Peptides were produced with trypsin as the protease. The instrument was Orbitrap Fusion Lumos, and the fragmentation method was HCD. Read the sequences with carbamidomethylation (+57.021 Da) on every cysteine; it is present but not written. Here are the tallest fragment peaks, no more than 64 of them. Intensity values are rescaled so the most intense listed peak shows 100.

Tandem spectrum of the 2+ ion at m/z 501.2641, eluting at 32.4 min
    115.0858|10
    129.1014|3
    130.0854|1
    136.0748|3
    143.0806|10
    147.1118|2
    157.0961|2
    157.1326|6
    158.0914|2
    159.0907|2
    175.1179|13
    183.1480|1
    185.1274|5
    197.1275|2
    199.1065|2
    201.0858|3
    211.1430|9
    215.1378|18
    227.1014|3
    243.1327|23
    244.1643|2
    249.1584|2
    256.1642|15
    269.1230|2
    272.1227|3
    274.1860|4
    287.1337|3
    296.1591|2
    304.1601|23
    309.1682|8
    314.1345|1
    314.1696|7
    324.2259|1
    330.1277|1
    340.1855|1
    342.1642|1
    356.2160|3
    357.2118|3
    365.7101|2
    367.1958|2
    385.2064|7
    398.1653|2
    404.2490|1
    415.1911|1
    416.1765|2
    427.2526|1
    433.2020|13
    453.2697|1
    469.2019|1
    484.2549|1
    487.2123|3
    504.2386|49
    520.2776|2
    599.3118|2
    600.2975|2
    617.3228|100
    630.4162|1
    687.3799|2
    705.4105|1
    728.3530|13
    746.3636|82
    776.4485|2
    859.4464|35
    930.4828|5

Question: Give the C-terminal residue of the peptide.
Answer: Residue: arginine (R).

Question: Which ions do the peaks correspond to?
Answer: 175.12 is y1, 304.16 is y2, 433.20 is y3, 504.24 is y4, 617.32 is y5, 309.17 is y5(2+), 746.36 is y6, 859.45 is y7, 930.48 is y8, 143.08 is b2, 256.16 is b3, 385.21 is b4, 158.09 is y1-NH3, 287.13 is y2-NH3, 415.19 is y3-H2O, 416.18 is y3-NH3, 487.21 is y4-NH3, 599.31 is y5-H2O, 600.30 is y5-NH3, 728.35 is y6-H2O, 367.20 is b4-H2O, 115.09 is a2, 357.21 is a4, 157.13 is internal AL-CO, 185.13 is internal AL, 201.09 is internal AE, 215.14 is internal LE-CO, 243.13 is internal LE, 296.16 is internal ALE-H2O, 314.17 is internal ALE, 330.13 is internal AEQ[Deamidated], 356.22 is internal LEL, 427.25 is internal ALEL

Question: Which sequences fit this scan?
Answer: AALELAEQ[Deamidated]R, probability 0.99

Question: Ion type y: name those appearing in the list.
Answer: y1, y2, y3, y4, y5, y6, y7 and y8.